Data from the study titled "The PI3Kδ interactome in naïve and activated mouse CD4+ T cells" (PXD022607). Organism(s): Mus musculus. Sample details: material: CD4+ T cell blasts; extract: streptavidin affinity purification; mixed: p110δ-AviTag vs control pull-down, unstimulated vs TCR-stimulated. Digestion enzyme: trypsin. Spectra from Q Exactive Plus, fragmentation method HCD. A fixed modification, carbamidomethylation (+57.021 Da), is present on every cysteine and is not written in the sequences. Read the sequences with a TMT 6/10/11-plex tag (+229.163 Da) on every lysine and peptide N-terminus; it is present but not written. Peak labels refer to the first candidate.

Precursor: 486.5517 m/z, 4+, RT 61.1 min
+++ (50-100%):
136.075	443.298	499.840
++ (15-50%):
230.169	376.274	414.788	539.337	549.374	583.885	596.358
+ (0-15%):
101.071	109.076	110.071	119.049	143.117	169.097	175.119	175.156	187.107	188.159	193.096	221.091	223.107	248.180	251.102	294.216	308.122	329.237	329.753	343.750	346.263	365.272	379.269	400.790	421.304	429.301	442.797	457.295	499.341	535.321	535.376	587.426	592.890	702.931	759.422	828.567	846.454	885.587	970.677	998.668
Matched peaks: y1 = 376.274 | y2 = 539.337 | y3 = 596.358 | y4 = 759.422 | y5 = 846.454 | b1 = 587.426 | b1²⁺ = 294.216 | b2²⁺ = 343.750 | b3²⁺ = 379.269 | b4 = 828.567 | b4²⁺ = 414.788 | b5 = 885.587 | b5²⁺ = 443.298 | b6 = 998.668 | b6²⁺ = 499.840 | b7²⁺ = 549.374 | b8²⁺ = 592.890 | b10²⁺ = 702.931 | b8-H2O²⁺ = 583.885 | a6 = 970.677 | internal VS-H2O = 169.097 | internal VS = 187.107 | internal YG-CO = 193.096 | internal YG = 221.091 | internal SY-CO = 223.107 | internal SY = 251.102 | internal SYG = 308.122 | Y immonium = 136.075 | intact tag = 230.169
Candidate sequences:
- KVAAGIVSYGYK (prob. 99%)
Modified residues: only the fixed ones | Formula: C83[13C]12H154N17[15N]3O22 | Error: -4.3 ppm | Intensity explained: 90% | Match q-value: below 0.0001 | Taxon: Mus musculus | Neutral mass: 1942.178 Da